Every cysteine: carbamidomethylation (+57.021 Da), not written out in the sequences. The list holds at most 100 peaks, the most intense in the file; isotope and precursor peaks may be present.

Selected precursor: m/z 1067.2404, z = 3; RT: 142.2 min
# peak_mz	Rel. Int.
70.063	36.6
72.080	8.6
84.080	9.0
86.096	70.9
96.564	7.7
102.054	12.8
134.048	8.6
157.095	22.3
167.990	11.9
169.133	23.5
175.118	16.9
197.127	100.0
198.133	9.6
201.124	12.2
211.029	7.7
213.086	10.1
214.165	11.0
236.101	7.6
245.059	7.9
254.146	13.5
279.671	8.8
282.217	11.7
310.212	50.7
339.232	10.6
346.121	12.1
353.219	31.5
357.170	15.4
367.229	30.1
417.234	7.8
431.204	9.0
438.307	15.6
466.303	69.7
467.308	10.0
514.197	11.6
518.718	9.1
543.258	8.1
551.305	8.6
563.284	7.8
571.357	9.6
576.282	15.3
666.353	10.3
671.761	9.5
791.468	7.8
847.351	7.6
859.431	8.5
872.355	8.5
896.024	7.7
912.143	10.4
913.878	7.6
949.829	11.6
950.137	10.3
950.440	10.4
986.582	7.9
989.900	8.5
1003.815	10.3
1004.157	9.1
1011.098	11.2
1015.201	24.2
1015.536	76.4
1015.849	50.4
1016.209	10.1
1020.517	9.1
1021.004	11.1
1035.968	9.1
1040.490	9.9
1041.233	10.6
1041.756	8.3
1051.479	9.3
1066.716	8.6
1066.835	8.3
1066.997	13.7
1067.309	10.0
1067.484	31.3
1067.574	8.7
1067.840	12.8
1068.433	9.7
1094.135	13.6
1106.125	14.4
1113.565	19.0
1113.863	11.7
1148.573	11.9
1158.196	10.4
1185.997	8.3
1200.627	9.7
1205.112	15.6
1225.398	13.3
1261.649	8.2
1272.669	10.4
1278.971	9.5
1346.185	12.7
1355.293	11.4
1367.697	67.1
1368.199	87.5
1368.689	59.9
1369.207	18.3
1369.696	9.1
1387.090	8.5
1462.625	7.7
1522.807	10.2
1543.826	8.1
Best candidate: GVPVIPDILANAGGVTVSYFEWLQDINRR [0.90]
Modifications: none; Formula: C146H227N39O42; Monoisotopic mass: 3198.6826 Da; Mass error: +5.2 ppm; Cleavages seen: 10 of 28; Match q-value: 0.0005; From protein: Glutamate dehydrogenase (gdhA1, I3R6K7); Taxon: Haloferax mediterranei; Measured neutral mass: 3198.699 Da
Identified fragments: 1368.199 y24²⁺ iso1, 1015.536 y27³⁺ iso1, 86.096 L/I immonium, 466.303 b5, 1367.697 y24²⁺, 310.212 int PVI, 70.063 P immonium, 353.219 b4, 1015.201 y27³⁺, 157.095 b2, 175.118 y1, 438.307 a5, 1205.112 y21²⁺, 576.282 int FEWL, 254.146 b3, 102.054 E immonium, 1148.573 y20²⁺, 467.308 b5 iso1, 1020.517 y17²⁺, 279.671 y4²⁺, 72.080 V immonium, 1261.649 y22²⁺, 543.258 int WLQD, 791.468 b8

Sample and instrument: Taxonomy: Haloferax mediterranei ATCC 33500. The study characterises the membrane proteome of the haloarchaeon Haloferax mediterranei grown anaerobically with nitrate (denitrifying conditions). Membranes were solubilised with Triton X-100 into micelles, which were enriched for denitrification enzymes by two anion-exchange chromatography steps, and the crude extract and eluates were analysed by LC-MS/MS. The proteins had been digested by trypsin. Spectra were acquired by CID fragmentation.